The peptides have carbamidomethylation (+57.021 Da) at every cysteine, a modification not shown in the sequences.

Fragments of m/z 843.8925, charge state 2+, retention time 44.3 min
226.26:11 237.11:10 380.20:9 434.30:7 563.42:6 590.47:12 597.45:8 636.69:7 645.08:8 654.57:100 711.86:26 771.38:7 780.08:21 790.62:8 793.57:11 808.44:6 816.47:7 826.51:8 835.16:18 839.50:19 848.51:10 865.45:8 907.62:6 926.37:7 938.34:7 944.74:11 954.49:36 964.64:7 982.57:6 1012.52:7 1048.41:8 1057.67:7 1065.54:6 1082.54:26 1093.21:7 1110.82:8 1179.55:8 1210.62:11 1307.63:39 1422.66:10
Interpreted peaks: 654.57 = y10 2+, 1307.63 = y10, 954.49 = y7, 1082.54 = y8, 711.86 = y11 2+, 839.50 = y6, 835.16 = precursor-H2O 2+, 793.57 = y12 2+, 1210.62 = y9, 848.51 = b7, 237.11 = a2, 1422.66 = y11, 380.20 = b3, 434.30 = y3, 1065.54 = y8-NH3, 563.42 = y4
First choice: TYDPQKDFEEMRK
ID confidence: high
Chemical formula: C73H111N19O25S
Calculated mass: 1685.7719 Da
Intensity explained: 64%
Protein: Cytochrome c oxidase subunit 6C (COX6C, A0ABM5GCA5)
Species: Pogona vitticeps
Precursor neutral mass: 1685.770 Da
Residues whose order the peaks leave open: F8-E9, M11-K13

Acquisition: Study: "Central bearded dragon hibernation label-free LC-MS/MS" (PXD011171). The sample was taken from Pogona vitticeps. Digestion was done with trypsin. Acquired on Orbitrap Fusion Lumos. Fragment masses are of low resolution, good to about 0.5 m/z.